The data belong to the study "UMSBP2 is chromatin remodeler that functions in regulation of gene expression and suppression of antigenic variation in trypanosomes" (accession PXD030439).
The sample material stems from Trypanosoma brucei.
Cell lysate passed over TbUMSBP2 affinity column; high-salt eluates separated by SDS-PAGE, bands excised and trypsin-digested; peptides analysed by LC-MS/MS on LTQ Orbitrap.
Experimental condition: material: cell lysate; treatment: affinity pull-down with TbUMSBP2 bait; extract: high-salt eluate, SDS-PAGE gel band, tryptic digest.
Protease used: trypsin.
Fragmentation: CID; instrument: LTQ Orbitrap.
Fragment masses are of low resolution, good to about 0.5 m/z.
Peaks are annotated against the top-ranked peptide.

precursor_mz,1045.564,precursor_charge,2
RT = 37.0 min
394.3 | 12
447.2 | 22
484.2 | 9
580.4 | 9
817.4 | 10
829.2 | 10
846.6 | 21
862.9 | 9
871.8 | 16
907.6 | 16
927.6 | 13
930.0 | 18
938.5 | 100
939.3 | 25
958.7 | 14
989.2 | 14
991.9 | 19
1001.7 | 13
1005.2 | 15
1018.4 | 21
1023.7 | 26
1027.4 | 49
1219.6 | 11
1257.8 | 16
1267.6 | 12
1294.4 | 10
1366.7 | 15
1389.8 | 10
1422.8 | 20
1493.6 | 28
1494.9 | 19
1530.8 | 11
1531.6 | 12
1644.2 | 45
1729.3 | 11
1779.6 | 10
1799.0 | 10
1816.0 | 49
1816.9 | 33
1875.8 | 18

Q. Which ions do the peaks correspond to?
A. 447.2 y(5); 829.2 y(8); 958.7 y(9); 1422.8 y(13); 1493.6 y(14); 846.6 y(16)^2; 1875.8 y(18); 938.5 y(18)^2; 989.2 y(19)^2; 1530.8 b(14); 1644.2 b(15); 1816.0 b(17); 1257.8 y(12)-H2O; 1799.0 b(17)-NH3; 1389.8 a(13); 1816.9 b(17) M+1

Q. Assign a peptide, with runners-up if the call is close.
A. ITPSVVAFTDTERLIGDGAK [0.99]